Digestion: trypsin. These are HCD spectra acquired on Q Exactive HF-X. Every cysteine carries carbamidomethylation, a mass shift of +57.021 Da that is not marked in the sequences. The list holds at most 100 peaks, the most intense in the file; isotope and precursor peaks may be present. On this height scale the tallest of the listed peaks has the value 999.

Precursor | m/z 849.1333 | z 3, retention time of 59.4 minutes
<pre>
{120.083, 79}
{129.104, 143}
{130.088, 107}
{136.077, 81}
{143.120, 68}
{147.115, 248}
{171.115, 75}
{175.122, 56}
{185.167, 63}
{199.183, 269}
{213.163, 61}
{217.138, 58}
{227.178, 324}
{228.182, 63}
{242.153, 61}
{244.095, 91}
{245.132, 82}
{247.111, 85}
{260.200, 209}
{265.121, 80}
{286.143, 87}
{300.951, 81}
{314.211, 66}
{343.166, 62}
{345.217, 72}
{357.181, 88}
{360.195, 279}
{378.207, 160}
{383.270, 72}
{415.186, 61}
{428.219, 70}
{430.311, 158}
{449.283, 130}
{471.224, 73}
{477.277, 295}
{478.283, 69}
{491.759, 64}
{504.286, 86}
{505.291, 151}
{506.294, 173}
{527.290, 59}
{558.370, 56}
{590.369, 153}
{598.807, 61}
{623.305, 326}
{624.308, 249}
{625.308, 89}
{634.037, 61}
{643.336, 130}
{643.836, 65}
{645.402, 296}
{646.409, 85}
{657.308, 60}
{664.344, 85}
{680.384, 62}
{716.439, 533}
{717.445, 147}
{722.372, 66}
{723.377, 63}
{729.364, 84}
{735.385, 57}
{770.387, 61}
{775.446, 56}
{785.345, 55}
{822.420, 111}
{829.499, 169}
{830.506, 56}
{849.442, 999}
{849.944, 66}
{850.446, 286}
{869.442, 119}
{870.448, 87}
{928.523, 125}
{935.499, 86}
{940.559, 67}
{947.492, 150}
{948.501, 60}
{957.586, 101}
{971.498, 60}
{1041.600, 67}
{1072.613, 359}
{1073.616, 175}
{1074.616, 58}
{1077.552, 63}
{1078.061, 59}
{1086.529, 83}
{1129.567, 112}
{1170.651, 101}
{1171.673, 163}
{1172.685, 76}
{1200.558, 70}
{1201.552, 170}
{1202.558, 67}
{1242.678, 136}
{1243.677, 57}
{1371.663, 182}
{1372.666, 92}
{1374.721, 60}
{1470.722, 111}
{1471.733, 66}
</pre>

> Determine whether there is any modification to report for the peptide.
No, none.

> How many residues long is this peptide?
Residues: 25.

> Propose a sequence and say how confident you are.
YTLVIGQGDPTSAAVDQLASQGIIK
Est. probability: 0.99

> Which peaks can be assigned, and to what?
  129.104 y1-H2O
  130.088 y1-NH3
  136.077 immonium Y
  147.115 y1
  242.153 internal-AAV
  247.111 b2-H2O
  260.200 y2
  265.121 b2
  286.143 internal-PTS
  314.211 internal-TLV
  343.166 internal-VDQ
  357.181 internal-DQL
  360.195 b3-H2O
  378.207 b3
  428.219 internal-DQLA
  430.311 y4
  449.283 a4
  477.277 b4
  478.283 b4 iso1
  527.290 internal-PTSAAV
  558.370 y5
  590.369 b5
  645.402 y6
  646.409 y6 iso1
  716.439 y7
  717.445 y7 iso1
  775.446 b7
  940.559 y9-NH3
  947.492 b9
  948.501 b9 iso1
  957.586 y9
  1072.613 y10
  1073.616 y10 iso1
  1074.616 y10 iso2
  1171.673 y11
  1172.685 y11 iso1
  1374.721 b14
Further peaks fit a co-eluting peptide: IIVGLDDTFVPMGYR, charge 2, m/z 848.46; its peaks: y1 175.122, b2 227.178, b4 383.270, y5 623.305, y6 722.372, y7 869.442, b11 1170.651, y10 1200.558